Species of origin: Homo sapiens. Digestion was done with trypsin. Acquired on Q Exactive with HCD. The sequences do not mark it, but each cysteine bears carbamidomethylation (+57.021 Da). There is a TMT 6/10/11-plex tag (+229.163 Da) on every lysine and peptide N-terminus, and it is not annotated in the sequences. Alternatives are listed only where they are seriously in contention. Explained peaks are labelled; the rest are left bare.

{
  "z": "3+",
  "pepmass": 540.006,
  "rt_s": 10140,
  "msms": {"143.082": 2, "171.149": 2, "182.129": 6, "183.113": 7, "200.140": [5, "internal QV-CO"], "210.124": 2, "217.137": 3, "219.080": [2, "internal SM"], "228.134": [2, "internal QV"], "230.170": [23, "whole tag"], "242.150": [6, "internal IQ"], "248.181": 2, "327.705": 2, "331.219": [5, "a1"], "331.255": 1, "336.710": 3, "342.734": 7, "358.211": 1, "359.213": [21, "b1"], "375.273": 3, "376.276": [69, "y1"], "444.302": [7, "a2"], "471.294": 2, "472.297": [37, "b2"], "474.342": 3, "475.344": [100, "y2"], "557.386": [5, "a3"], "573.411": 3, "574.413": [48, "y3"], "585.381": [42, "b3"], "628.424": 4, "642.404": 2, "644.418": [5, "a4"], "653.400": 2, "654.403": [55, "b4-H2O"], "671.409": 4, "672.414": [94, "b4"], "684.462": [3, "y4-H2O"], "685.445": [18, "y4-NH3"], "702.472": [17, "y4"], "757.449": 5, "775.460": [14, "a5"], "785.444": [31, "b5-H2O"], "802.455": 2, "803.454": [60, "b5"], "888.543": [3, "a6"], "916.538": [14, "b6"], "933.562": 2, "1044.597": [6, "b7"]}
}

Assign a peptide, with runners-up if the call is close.
* ELISMIQVVK: confident, 99%

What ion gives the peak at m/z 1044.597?
m/z 1044.597 is labelled b7, which refers to the first 7 residues (ELISMIQ), charge 1+.

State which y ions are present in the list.
y1, y2, y3 and y4.

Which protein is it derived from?
Receptor-type tyrosine-protein phosphatase C (PTPRC, P08575), residues 1136 to 1145.

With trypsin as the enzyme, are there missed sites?
There are none.